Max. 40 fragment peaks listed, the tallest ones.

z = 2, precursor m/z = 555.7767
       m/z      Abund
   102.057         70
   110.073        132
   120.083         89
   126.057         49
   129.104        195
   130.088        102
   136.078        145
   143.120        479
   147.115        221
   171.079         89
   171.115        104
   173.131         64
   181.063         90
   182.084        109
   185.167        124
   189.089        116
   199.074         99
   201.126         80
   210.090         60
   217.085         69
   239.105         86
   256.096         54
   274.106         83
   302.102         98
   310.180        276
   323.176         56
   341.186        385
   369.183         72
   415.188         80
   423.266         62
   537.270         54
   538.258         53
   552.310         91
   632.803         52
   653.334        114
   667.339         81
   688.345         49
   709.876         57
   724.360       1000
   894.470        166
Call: ESGLGDEIYK - possible / ESGIGDEIYK - possible
The sequence fits with Ile and with Leu.
Assignments (best match): 147.12 (y1) | 310.18 (y2) | 423.27 (y3) | 552.31 (y4) | 667.34 (y5) | 724.36 (y6) | 894.47 (y8) | 217.09 (b2) | 274.11 (b3) | 129.10 (y1-H2O) | 130.09 (y1-NH3) | 199.07 (b2-H2O) | 256.10 (b3-H2O) | 369.18 (b4-H2O) | 102.06 (a1) | 189.09 (a2) | 143.12 (internal-GL-CO) | 171.12 (internal-GL) | 302.10 (internal-GDE) | 415.19 (internal-LGDE) | 136.08 (imm Y)

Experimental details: Proteins were subjected to digestion with trypsin. Instrument: Q Exactive HF-X; fragmentation: HCD.